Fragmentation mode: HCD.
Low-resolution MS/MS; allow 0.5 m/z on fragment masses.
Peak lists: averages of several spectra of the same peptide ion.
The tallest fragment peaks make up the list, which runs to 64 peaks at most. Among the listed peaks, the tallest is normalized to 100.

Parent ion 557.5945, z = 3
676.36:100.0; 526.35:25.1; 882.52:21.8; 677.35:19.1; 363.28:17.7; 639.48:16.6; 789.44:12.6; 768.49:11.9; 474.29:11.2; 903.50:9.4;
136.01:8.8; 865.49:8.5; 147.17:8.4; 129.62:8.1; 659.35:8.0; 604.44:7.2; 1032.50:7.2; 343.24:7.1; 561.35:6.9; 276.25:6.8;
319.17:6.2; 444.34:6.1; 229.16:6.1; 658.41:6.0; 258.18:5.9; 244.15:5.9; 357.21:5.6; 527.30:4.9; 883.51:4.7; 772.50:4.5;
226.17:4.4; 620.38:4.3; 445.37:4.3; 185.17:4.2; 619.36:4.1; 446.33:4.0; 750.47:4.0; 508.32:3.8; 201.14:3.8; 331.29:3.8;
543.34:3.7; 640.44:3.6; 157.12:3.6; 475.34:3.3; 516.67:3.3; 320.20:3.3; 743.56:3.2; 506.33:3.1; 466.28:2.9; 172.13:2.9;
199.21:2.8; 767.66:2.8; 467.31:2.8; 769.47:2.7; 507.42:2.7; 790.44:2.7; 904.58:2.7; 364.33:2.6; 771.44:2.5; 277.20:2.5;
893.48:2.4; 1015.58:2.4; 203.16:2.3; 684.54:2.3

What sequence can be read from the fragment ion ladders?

The neutral mass calculated from the precursor m/z 557.5945 and charge 3+ is 1669.762 Da.

Take water plus a proton (19.018) as the start and read the y series from the C-terminus:
y1 147.17: +128.15 = K/Q
y2 276.25: +129.08 = E
y3 363.28: +87.03 = S
y4 526.35: +163.07 = Y
y5 639.48: +113.13 = L/I
y6 768.49: +129.01 = E
y7 882.52: +114.03 = N
MH+ exceeds the last y ion by 788.25, corresponding to an unread stretch

b series from the N-terminal end, starting value H+ (1.007):
b(n) 343.24: +342.23 = a gap consistent with R + W
b(n) 474.29: +131.05 = M
b(n) 561.35: +87.06 = S
b(n) 676.36: +115.01 = D
b(n) 789.44: +113.08 = L/I
b(n) 903.50: +114.06 = N
b(n) 1032.50: +129.00 = E

That gives <342.23>MSDLNELYSE(K/Q); these steps do not settle the rest. Each L may be isoleucine.

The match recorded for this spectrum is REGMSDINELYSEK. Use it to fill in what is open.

342.23 = REG (calculated 342.165)
Peptide mass: 1669.762 Da (calculated).

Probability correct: 99%
Ions assigned: 136.01: Imm-Y, 147.17: y1, 172.13: b3^2+, 276.25: y2, 343.24: b3, 363.28: y3, 364.33: y3 M+1, 474.29: b4, 475.34: b4 M+1, 526.35: y4, 527.30: y4 M+1, 543.34: b5-H2O, 561.35: b5, 639.48: y5, 640.44: y5 M+1, 658.41: b6-H2O, 659.35: b6-NH3, 676.36: b6, 677.35: b6 M+1, 750.47: y6-H2O, 768.49: y6, 769.47: y6 M+1, 771.44: b7-H2O, 789.44: b7, 790.44: b7 M+1, 865.49: y7-NH3, 882.52: y7, 883.51: y7 M+1, 903.50: b8, 904.58: b8 M+1, 1032.50: b9